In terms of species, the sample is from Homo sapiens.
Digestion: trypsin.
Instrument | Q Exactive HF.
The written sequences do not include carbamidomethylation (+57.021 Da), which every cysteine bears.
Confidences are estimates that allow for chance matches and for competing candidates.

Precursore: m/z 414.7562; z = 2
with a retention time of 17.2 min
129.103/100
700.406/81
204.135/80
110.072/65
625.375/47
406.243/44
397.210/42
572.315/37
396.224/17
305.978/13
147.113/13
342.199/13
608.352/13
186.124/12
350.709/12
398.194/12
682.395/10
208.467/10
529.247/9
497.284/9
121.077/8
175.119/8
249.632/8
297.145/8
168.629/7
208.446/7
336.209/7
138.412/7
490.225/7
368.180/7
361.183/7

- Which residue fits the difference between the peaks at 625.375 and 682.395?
  The gap equals 57.020 and corresponds to glycine (G), which has a residue mass of 57.021.

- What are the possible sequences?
  #1 KKRPDGK (confidence 95%)

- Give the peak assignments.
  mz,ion
147.113,y1
204.135,y2
572.315,y5
700.406,y6
350.709,y6++
625.375,b5
682.395,b6
129.103,y1-H2O
186.124,y2-H2O
342.199,y6-NH3++
608.352,b5-NH3
406.243,p-NH3++
497.284,internal KRPD

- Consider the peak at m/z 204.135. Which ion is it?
  m/z 204.135 = y2; the last 2 residues (GK), charge 1+.